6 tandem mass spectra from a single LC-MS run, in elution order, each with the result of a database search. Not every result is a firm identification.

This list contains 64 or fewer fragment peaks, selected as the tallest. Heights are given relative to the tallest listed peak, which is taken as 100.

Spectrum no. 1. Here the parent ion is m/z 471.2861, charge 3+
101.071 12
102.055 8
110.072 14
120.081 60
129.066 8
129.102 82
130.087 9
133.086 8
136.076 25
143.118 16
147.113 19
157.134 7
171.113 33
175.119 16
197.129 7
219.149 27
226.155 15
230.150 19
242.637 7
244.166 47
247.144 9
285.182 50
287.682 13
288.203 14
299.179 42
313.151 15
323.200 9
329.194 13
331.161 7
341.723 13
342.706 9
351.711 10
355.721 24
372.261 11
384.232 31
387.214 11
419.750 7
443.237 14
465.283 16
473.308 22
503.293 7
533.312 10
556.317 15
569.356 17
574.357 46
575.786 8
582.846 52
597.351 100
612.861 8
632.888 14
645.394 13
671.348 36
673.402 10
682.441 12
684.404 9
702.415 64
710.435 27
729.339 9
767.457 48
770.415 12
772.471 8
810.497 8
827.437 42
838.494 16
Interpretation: no peptide assigned

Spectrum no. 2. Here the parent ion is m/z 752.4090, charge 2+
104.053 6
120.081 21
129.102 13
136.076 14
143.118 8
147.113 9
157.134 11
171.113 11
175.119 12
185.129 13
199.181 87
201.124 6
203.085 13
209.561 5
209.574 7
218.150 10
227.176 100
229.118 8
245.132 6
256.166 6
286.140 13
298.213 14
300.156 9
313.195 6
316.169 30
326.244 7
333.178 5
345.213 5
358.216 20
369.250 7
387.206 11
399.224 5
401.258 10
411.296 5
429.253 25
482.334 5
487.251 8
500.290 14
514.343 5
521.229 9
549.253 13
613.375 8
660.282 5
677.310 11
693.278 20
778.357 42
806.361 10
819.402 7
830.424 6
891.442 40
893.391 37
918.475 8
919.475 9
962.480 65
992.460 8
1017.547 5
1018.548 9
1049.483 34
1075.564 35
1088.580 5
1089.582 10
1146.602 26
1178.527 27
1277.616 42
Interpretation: ILMALALTQTN[+0.9840]DAK (prob. 0.98)
Labelled peaks:
y1 147.113
y2 218.150
y3 333.178
y5 549.253
y6 677.310
y7 778.357
y8 891.442
y9 962.480
y10 1075.564
y11 1146.602
b2 227.176
b3 358.216
b4 429.253
b6 613.375
y1-H2O 129.102
y2-NH3 201.124
y6-NH3 660.282
a2 199.181
a4 401.258
AL-CO internal 157.134
AL internal 185.129
MA internal 203.085
LM internal 245.132
ALA internal 256.166
LAL internal 298.213
LMA internal 316.169
ALAL internal 369.250
MALA internal 387.206
M immonium 104.053

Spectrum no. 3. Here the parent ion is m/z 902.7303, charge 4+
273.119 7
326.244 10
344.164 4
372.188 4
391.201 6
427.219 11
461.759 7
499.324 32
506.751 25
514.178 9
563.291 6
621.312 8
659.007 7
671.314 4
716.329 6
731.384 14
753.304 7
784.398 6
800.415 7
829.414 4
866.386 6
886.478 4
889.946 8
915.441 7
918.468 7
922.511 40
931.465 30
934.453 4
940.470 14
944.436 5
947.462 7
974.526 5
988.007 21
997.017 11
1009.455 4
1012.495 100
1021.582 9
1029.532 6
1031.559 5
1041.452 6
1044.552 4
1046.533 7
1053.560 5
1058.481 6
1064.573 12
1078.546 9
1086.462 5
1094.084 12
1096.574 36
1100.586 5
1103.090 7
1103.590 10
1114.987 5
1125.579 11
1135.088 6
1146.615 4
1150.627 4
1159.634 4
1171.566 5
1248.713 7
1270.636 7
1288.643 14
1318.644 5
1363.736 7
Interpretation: VILPITDPYVVHHGALGSYATIYLPDDADPAAIK as its M+2 isotope (prob. 0.90)
Labelled peaks:
y5 499.324
y8 800.415
y9 915.441
y10 1012.495
y10++ 506.751
y11 1125.579
y11++ 563.291
y12 1288.643
b3 326.244
b21++ 1103.090
b22++ 1159.634
y12-H2O 1270.636
b21-H2O++ 1094.084
b22-H2O++ 1150.627
PITD internal 427.219
PDDAD internal 514.178
b21++ isotope 1103.590

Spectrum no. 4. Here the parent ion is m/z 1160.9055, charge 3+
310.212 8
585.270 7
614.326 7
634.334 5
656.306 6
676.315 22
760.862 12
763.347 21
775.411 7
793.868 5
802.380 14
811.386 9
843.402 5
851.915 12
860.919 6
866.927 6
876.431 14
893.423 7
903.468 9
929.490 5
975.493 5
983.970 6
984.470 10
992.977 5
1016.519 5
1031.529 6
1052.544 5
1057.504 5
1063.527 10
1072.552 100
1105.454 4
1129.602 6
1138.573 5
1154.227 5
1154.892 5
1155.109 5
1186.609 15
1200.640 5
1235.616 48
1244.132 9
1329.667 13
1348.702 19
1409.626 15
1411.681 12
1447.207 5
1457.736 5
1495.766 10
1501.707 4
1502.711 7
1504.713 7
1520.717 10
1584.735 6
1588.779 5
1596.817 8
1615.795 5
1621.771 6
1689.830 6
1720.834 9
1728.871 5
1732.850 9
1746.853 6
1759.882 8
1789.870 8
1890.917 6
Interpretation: RIEQTFQQM[+15.9949]DNITVYTFLYPVLSPDSETK as its M+1 isotope (prob. 0.99)
Labelled peaks:
y6 676.315
y7 763.347
y8 876.431
y9 975.493
y10 1072.552
y11 1235.616
y12 1348.702
y13 1495.766
y14 1596.817
y15 1759.882
b6 775.411
b7 903.468
b8 1031.529
b12 1520.717
b12++ 760.862
b13 1621.771
b13++ 811.386
b14 1720.834
b14++ 860.919
b16++ 992.977
b12-H2O 1502.711
b13-H2O++ 802.380
b14-H2O++ 851.915
b16-H2O++ 983.970
b16-NH3++ 984.470
b17-H2O++ 1057.504
precursor-NH3+++ 1154.892
PVL internal 310.212

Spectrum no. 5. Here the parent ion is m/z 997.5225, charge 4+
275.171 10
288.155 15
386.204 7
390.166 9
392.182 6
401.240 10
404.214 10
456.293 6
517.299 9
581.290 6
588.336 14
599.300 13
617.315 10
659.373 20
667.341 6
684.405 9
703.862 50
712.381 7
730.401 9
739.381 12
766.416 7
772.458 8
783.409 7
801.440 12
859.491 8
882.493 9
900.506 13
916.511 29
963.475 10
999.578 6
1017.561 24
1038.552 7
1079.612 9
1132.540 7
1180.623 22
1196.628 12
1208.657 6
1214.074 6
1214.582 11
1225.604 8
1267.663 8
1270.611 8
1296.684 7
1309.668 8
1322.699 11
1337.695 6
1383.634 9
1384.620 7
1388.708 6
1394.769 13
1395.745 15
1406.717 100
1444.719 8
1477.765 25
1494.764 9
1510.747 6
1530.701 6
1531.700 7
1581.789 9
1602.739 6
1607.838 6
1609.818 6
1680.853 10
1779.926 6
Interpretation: STVLSEIAVVDAGAASAM[+15.9949]RPPALWVAPEYTGSIAALEQK as its M+1 isotope (prob. 0.98)
Labelled peaks:
y2 275.171
y3 404.214
y4 517.299
y5 588.336
y6 659.373
y7 772.458
y8 859.491
y9 916.511
y10 1017.561
y11 1180.623
y12 1309.668
y13 1406.717
y13++ 703.862
y14 1477.765
y14++ 739.381
y21+++ 766.416
b3 288.155
b4 401.240
b6 617.315
b7 730.401
b8 801.440
b9 900.506
b10 999.578
y3-H2O 386.204
y13-H2O 1388.708
b6-H2O 599.300
b9-H2O 882.493
b24-H2O++ 1196.628
PEY internal 390.166

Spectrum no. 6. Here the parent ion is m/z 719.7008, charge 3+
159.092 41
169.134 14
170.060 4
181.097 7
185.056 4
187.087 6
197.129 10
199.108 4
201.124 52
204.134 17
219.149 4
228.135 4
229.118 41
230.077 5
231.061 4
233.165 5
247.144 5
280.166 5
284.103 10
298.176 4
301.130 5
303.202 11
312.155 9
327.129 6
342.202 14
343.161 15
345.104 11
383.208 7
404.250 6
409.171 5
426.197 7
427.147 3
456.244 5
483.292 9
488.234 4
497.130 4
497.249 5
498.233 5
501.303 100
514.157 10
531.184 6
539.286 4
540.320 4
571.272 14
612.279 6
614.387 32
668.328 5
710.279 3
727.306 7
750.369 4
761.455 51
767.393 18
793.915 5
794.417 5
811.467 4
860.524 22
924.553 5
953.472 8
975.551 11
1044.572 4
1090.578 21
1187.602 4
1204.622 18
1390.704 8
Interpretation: DLINDPVWNN[+0.9840]DVFLPTVGK (prob. 0.95)
Labelled peaks:
y2 204.134
y3 303.202
y4 404.250
y5 501.303
y6 614.387
y7 761.455
y8 860.524
y9 975.551
y10 1090.578
y11 1204.622
y12 1390.704
y14++ 793.915
b2 229.118
b3 342.202
b4 456.244
b5 571.272
b6 668.328
b7 767.393
b8 953.472
y5-H2O 483.292
y11-NH3 1187.602
b7-NH3 750.369
a2 201.124
PV-CO internal 169.134
PT-H2O internal 181.097
PV internal 197.129
PT internal 199.108
VF-CO internal 219.149
IN internal 228.135
ND internal 230.077
N[+0.9840]D internal 231.061
VF internal 247.144
PTV-H2O internal 280.166
PTV internal 298.176
WN internal 301.130
DPV internal 312.155
NDP internal 327.129
IND internal 343.161
NN[+0.9840]D internal 345.104
PVW internal 383.208
NDPV internal 426.197
PVWN internal 497.249
DPVW internal 498.233
WNN[+0.9840]D internal 531.184
PVWNN[+0.9840] internal 612.279
PVWNN[+0.9840]D internal 727.306
W immonium 159.092
y14++ isotope 794.417

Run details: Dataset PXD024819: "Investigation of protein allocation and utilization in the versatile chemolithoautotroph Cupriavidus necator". In terms of species, the sample is from Cupriavidus necator H16. The study asks how the chemolithoautotroph Cupriavidus necator H16 allocates its proteome across growth conditions. Cells were grown in chemostats limited by fructose, formate, succinate or ammonium, with the dilution (growth) rate raised stepwise from 0.05 to 0.25 per hour. Steady-state proteomes were quantified label-free and used to constrain a resource balance analysis model. Bead-beating lysis in urea/TEAB, DTT reduction, chloroacetamide alkylation, Lys-C and trypsin digestion, SPE cleanup; nanoLC C18 (50 cm) 90 min gradient on Q Exactive HF, data-dependent top-8 acquisition, label-free. Proteins were subjected to digestion with trypsin. Precursors were fragmented using HCD; instrument: Q Exactive HF.